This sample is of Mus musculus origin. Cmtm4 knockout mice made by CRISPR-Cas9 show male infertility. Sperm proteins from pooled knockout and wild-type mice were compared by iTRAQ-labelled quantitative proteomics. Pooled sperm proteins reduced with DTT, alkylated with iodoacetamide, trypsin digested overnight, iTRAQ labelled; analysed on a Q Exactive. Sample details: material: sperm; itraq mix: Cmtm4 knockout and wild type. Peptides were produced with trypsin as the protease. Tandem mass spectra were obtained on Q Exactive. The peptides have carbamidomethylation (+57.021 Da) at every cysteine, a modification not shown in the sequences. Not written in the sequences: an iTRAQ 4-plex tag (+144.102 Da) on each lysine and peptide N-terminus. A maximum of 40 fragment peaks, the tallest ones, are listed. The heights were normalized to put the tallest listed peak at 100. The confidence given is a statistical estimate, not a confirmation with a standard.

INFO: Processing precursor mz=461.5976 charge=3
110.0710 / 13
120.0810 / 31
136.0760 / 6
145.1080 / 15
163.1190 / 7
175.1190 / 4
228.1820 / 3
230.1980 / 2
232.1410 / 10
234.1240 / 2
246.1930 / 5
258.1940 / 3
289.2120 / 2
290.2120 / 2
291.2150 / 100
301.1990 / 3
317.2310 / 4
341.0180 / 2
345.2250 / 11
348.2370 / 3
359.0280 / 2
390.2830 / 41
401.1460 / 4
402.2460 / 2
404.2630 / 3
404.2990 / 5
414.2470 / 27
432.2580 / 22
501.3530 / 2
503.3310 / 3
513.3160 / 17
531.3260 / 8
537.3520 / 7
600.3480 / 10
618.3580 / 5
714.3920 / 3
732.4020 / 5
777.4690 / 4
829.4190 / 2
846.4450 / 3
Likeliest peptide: SISVSNNFVK (0.90)
Modified residues: only the fixed ones
Explained intensity: 80%
Protein match: glycerol kinase (Gykl1, Q8C635)
Measured neutral mass: 1381.771 Da
Peaks accounted for: 120.0810 is immonium F | 145.1080 is cleaved tag | 232.1410 is b_1 | 291.2150 is y_1 | 317.2310 is a_2 | 345.2250 is b_2 | 390.2830 is y_2 | 404.2630 is a_3 | 414.2470 is b_3-H2O | 432.2580 is b_3 | 503.3310 is a_4 | 513.3160 is b_4-H2O | 531.3260 is b_4 | 537.3520 is y_3 | 600.3480 is b_5-H2O | 618.3580 is b_5 | 714.3920 is b_6-H2O | 732.4020 is b_6 | 829.4190 is b_7-NH3 | 846.4450 is b_7